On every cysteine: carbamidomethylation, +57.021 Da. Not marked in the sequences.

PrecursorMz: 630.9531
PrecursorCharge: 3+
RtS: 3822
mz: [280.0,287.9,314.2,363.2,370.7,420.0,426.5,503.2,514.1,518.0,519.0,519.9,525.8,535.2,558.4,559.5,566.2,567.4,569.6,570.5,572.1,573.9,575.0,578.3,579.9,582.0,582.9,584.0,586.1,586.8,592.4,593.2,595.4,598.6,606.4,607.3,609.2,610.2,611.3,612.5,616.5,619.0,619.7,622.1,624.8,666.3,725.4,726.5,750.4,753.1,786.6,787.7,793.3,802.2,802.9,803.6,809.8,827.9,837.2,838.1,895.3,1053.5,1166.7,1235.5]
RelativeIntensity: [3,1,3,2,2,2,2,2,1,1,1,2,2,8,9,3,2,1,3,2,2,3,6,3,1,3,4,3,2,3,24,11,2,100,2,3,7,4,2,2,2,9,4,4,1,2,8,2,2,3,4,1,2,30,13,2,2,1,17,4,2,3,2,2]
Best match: AFTGREFDELS[Phospho]PSAQR (very likely)
Formula: C78H120N23O30P
Monoisotopic mass: 1889.8309 Da
Precursor error: +3.5 ppm
Cleavages seen: 4 of 15
Protein match: Sarcoplasmic/endoplasmic reticulum calcium ATPase 2 (Atp2a2, O55143)
Location: 651-666
What each peak is: 558.4 (y5), 725.4 (y6), 363.2 (y6^2), 420.0 (y7^2), 837.2 (y14^2), 1053.5 (b9), 314.2 (y6-98^2), 1235.5 (b11-98), 598.6 (parent-98^3), 559.5 (y5 M+1), 726.5 (y6 M+1)

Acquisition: Organism of origin: Mus musculus. Sample conditions: material: heart; extract: phosphopeptide enrichment (Fe-IMAC); method: LTQ Orbitrap Velos, CID ion trap MS/MS. enzyme=trypsin. The fragments were produced by CID. Expect fragment mass errors of up to 0.5 m/z.